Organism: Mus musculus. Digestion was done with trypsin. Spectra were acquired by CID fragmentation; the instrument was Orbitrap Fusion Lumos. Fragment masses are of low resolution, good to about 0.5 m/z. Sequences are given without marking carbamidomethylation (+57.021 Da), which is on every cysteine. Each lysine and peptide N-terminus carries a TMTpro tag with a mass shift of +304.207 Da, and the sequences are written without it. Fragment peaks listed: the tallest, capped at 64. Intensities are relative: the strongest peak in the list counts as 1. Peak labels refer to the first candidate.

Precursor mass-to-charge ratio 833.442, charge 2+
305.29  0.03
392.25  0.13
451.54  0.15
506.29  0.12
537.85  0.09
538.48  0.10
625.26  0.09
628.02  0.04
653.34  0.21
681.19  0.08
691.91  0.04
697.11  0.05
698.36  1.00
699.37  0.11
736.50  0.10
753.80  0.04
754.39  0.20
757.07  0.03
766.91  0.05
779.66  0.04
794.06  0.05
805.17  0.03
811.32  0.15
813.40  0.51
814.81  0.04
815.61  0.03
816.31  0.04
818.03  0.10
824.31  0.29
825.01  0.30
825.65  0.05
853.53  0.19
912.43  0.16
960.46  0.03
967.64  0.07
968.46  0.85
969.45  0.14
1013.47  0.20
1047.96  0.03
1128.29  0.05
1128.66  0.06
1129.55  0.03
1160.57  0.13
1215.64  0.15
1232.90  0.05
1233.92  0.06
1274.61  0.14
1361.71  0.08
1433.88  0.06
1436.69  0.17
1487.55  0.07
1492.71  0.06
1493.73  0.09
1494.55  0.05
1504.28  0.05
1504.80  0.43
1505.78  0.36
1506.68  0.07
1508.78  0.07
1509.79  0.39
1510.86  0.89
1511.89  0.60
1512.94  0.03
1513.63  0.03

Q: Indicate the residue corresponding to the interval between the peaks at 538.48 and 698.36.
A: The gap comes to 159.88. The residue that fits is cysteine (C) with carbamidomethylation, residue mass 160.03.

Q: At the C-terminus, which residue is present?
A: That is lysine (K).

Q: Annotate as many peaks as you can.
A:
* 392.25 = b1
* 506.29 = b2
* 538.48 = y2
* 625.26 = a3
* 653.34 = b3
* 698.36 = y3
* 699.37 = y3 iso1
* 736.50 = b4-H2O
* 754.39 = b4
* 813.40 = y4
* 824.31 = precursor-H2O++
* 853.53 = b5
* 912.43 = y5
* 968.46 = b6
* 969.45 = b6 iso1
* 1013.47 = y6
* 1128.66 = b7
* 1129.55 = b7 iso1
* 1160.57 = y7
* 1215.64 = b8
* 1274.61 = y8

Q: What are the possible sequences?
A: SNFTVDCSK
Probability: 99%
Competing matches: nothing close

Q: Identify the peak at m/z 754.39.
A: m/z 754.39 is assigned as b4, that is, the first 4 residues (SNFT), charge 1+.

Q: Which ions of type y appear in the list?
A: y2, y3, y4, y5, y6, y7 and y8.

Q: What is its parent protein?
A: Filamin-A (Flna, Q8BTM8), residues 2576 to 2584.